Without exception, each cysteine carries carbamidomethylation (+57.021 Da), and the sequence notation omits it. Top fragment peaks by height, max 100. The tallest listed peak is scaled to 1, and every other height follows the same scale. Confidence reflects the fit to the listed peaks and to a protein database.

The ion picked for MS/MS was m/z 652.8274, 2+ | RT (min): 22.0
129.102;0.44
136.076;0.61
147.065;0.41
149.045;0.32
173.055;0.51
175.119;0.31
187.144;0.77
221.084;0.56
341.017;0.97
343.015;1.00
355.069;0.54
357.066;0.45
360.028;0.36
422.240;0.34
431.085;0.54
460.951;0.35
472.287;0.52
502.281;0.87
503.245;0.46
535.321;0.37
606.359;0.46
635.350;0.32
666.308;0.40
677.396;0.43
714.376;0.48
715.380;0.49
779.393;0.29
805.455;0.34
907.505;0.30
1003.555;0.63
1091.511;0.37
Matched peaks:
  129.102 y1-H2O
  173.055 b2
  422.240 y4
  502.281 y10++
  535.321 y5
  606.359 y6
  677.396 y7
  805.455 y8
  1003.555 y10
What it could be: {"DGEPTQAALGFAK": "very strong"}
Precursor mass error: -0.4 ppm
Bonds covered: 7 of 12
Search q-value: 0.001
Measured neutral mass: 1303.640 Da
Residues whose order the peaks leave open: D1-G2, P4-T5, G10-K13

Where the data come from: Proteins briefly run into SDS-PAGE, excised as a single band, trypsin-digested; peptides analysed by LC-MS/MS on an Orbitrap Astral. Experimental condition: material: biological traces on historical clothing; extract: SDS-PAGE single band, trypsin digest. The peptides come from proteins digested with trypsin. The instrument in this experiment was Orbitrap Astral.